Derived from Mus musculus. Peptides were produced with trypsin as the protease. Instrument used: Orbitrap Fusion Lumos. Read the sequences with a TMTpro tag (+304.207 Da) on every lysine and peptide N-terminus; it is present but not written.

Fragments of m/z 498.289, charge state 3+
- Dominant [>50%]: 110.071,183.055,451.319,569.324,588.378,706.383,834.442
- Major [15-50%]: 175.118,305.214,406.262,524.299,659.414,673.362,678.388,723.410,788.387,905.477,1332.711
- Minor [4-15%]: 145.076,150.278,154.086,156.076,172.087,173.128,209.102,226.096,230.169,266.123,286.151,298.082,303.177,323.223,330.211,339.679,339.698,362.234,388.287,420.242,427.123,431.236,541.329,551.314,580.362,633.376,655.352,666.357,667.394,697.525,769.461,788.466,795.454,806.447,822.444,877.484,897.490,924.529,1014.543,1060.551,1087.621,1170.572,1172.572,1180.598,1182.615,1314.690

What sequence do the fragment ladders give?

Precursor neutral mass is 1491.845 Da (m/z 498.289, charge state 3+).

From a start of water plus a proton (19.018), the y ions read from the C-terminal end:
y1 451.319: +432.301 = K(+304.21)
y2 588.378: +137.059 = H
y3 659.414: +71.036 = A
y5 924.529: +265.115 = a gap that fits H + Q (order open)
End of the y ladder to MH+: 568.32 = a gap that fits T + Y, after taking off the terminal +304.21 (order open)

The b series is read from the N-terminus and starts from a proton (1.007):
b1 406.262: +405.255 = T with the terminal +304.21
b2 569.324: +163.062 = Y
b3 706.383: +137.059 = H
b4 834.442: +128.059 = Q
b5 905.477: +71.035 = A
How far from the last b ion to MH+ minus water? 569.36 = a gap that fits H + K(+304.21) (order open)

It matches TYHQAHK, which is 1491.844 Da by calculation.

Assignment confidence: confident
Annotation:
110.07	H immonium
209.10	AH internal
266.12	HQ internal
305.21	whole tag
330.21	y3++
406.26	b1
451.32	y1
541.33	a2
551.31	b2-H2O
569.32	b2
588.38	y2
659.41	y3
678.39	a3
706.38	b3
769.46	y4-H2O
806.45	a4
834.44	b4
877.48	a5
905.48	b5
924.53	y5